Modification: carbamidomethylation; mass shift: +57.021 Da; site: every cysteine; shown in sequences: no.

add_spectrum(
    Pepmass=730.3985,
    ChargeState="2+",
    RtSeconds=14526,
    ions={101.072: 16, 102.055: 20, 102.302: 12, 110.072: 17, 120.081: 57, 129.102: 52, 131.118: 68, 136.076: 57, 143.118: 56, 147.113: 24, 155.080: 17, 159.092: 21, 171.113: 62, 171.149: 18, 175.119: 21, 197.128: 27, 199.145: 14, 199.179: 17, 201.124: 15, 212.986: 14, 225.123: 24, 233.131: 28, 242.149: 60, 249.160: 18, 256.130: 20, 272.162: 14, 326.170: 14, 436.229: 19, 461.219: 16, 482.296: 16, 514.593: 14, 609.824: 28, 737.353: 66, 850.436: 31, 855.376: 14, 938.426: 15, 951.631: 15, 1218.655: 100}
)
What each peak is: 175.119 [y(1) +R], 436.229 [y(3) +NF], 737.353 [y(6) +SVD], 850.436 [y(7) +I], 1218.655 [y(11)], 609.824 [y(11)++], 242.149 [b(2) +LQ], 225.123 [b(2)-NH3], 256.130 [int PGT], 272.162 [int GTL], 482.296 [int PGTLI], 101.072 [immonium Q], 120.081 [immonium F]
Suggested sequence: LQPGTLISVDNFR
ID confidence: 90%
Could also be: -
Modified residues: none
Calculated mass: 1458.7831 Da
Precursor mass error: -0.4 ppm
Backbone bonds with an ion: 5 of 12
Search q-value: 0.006

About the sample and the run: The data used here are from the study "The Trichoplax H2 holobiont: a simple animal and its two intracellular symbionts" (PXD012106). This one is from Trichoplax sp. H2. Experimental condition: material: whole animals. Digestion protease: trypsin. Fragmentation was carried out by HCD, with Q Exactive as the instrument.